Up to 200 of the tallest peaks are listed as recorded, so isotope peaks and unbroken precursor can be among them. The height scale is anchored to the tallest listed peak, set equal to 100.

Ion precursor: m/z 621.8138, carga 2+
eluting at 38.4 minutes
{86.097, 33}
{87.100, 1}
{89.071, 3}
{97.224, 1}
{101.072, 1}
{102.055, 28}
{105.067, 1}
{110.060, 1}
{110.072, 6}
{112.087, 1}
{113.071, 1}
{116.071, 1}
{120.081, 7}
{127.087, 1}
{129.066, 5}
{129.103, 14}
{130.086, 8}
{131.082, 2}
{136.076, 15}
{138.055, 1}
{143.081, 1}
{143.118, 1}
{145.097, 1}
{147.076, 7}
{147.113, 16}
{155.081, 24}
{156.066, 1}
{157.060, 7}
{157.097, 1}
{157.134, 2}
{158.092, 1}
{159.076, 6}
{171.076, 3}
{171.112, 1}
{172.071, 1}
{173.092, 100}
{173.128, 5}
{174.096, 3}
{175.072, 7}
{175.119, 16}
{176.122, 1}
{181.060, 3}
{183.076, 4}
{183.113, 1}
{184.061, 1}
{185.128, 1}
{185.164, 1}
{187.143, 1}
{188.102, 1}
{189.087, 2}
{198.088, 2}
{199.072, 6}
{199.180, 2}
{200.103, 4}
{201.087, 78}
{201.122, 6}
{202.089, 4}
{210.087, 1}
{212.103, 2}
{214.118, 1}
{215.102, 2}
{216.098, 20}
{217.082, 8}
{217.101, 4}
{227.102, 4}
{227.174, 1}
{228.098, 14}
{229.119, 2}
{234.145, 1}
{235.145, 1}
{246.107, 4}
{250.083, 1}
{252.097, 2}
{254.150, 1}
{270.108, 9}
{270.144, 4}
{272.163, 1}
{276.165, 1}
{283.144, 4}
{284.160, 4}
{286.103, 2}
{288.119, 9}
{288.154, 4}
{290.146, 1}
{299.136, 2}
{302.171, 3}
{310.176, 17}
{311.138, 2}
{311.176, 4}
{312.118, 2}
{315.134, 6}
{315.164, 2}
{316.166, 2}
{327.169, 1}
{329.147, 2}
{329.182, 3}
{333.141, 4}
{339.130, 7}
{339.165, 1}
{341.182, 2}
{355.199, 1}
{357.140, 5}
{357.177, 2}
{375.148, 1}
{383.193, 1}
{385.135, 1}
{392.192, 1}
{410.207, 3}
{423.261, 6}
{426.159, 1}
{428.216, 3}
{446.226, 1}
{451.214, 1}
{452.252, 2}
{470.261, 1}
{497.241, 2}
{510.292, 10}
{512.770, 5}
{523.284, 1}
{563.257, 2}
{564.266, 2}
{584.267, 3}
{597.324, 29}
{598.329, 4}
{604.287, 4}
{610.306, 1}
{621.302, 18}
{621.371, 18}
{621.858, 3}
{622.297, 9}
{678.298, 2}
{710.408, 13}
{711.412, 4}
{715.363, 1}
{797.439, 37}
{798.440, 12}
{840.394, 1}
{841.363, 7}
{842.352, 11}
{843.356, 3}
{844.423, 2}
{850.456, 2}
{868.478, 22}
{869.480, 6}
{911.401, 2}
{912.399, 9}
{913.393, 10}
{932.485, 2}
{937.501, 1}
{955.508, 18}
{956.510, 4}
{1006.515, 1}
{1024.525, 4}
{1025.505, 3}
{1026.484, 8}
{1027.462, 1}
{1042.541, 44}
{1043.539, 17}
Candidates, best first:
* AESSASISSLYK [0.99]
Mods: none | Molecular formula: C53H87N13O21 | Explained intensity: 67% | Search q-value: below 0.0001 | Stretches of unproven order: A1-E2
Fragment ions:
- 86.097: imm L/I
- 87.100: imm L/I 13C
- 102.055: imm E
- 129.103: y1-H2O
- 130.086: y1-NH3
- 131.082: internal SA-CO
- 136.076: imm Y
- 147.076: internal SS-CO
- 147.113: y1
- 157.060: internal SS-H2O
- 159.076: internal SA
- 173.092: a2
- 173.128: internal SI-CO
- 174.096: a2 13C
- 175.072: internal SS
- 183.076: b2-H2O
- 183.113: internal SI-H2O
- 189.087: internal ES-CO
- 199.072: internal ES-H2O
- 201.087: b2
- 201.122: internal SI
- 202.089: b2 13C
- 217.082: internal ES
- 228.098: internal SSA-H2O
- 246.107: internal SSA
- 254.150: internal ASI-H2O
- 270.108: b3-H2O
- 270.144: internal SIS-H2O
- 272.163: internal ASI
- 288.119: b3
- 288.154: internal SIS
- 310.176: y2
- 311.176: y2 13C
- 333.141: internal SSAS
- 357.140: b4-H2O
- 375.148: b4
- 423.261: y3
- 510.292: y4
- 512.770: y10-H2O++
- 597.324: y5
- 598.329: y5 13C
- 710.408: y6
- 711.412: y6 13C
- 797.439: y7
- 798.440: y7 13C
- 868.478: y8
- 869.480: y8 13C
- 937.501: y9-H2O
- 955.508: y9
- 956.510: y9 13C
- 1024.525: y10-H2O
- 1025.505: y10-NH3
- 1042.541: y10
- 1043.539: y10 13C

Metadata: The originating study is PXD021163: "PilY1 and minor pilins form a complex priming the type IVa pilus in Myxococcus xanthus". The sample originates from Myxococcus xanthus DK 1622. The sample: strain: DK1622 derivative. The proteins underwent trypsin digestion. MS/MS acquired on Q Exactive.